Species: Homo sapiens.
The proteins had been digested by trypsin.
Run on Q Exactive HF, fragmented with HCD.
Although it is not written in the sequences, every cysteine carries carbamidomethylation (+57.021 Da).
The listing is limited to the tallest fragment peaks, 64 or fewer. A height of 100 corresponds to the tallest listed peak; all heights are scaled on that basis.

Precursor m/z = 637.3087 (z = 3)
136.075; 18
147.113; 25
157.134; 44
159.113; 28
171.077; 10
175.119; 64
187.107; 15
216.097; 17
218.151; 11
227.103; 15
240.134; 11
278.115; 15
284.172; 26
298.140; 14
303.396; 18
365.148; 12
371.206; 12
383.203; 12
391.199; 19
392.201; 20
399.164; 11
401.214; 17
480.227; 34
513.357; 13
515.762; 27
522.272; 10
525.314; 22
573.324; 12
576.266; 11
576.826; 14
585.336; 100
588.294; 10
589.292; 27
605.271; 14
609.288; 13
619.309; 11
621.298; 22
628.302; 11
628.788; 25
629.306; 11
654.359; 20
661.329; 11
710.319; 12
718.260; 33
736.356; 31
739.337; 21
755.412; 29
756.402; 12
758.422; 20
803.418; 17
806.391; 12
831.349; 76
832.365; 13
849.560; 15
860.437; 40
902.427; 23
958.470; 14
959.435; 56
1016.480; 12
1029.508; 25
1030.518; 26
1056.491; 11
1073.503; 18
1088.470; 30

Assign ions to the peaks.
147.113 = y1, 284.172 = y2, 525.314 = y4, 654.359 = y5, 755.412 = y6, 902.427 = y7, 1016.480 = y8, 589.292 = b5, 628.788 = b11 2+, 628.302 = b6-H2O, 629.306 = b6-NH3, 157.134 = a2

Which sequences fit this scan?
{"AIKEM(ox)GFTNM(ox)TEIQHK": "near certain"}

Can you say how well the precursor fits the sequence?
theoretical_mz=637.3097; error=-1.6 ppm.